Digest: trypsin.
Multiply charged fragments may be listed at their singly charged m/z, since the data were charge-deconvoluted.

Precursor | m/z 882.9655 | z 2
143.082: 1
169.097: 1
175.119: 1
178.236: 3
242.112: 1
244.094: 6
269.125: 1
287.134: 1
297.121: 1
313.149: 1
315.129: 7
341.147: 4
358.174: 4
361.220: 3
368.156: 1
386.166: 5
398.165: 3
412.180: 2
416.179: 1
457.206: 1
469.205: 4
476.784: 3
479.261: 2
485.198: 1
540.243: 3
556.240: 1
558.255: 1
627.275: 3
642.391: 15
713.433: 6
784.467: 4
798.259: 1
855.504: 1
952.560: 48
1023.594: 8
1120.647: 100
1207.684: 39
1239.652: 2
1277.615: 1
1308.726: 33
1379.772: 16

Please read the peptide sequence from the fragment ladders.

The precursor's neutral mass is 1763.916 Da, given m/z 882.9655 and charge 2+.

With water plus a proton (19.018) as the starting point, the y ladder from the C-terminus reads:
y1 175.119: +156.101 = R
y3 361.220: +186.101 = a gap consistent with S + V
y? 642.391: +281.171 = a gap that this step does not resolve
y? 713.433: +71.042 = A
y? 784.467: +71.034 = A
y? 855.504: +71.037 = A
y? 952.560: +97.056 = P
y? 1023.594: +71.034 = A
y? 1120.647: +97.053 = P
y? 1207.684: +87.037 = S
y? 1308.726: +101.042 = T
y? 1379.772: +71.046 = A
The gap from the last y ion to the whole peptide (MH+) is 385.15, which corresponds to a gap that this step does not resolve

b ladder, starting at 1.007 for a proton, read from the N-terminus:
b2 143.082: +142.075 = a gap consistent with A + A
b4 315.129: +172.047 = a gap consistent with D + G
b5 386.166: +71.037 = A
b6 457.206: +71.040 = A
b7 558.255: +101.049 = T

So far the sequence reads [142.075][172.047]AATSPAPAAA[281.171][186.101]R, with masses in place of the unread parts.

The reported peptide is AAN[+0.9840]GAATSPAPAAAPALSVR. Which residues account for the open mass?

142.075: AA, 142.074 by calculation
172.047: N[+0.9840]G, 172.048 by calculation
281.171: PAL, 281.174 by calculation
186.101: SV, 186.100 by calculation
Peptide mass: 1763.917 Da (calculated).

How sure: confident, 98%
Ion assignments:
1120.647,y12
952.560,y10
1207.684,y13
1308.726,y14
1379.772,y15
642.391,y6
1023.594,y11
315.129,b4
713.433,y7
244.094,int. AN[+0.9840]G
386.166,b5
784.467,y8
358.174,a5
476.784,y10^2
627.275,b8-18
540.243,b7-18
361.220,y3
479.261,int. PAPAAA
175.119,y1
368.156,b5-18
169.097,int. PA
558.255,b7
287.134,a4
457.206,b6
855.504,y9
143.082,b2
297.121,b4-18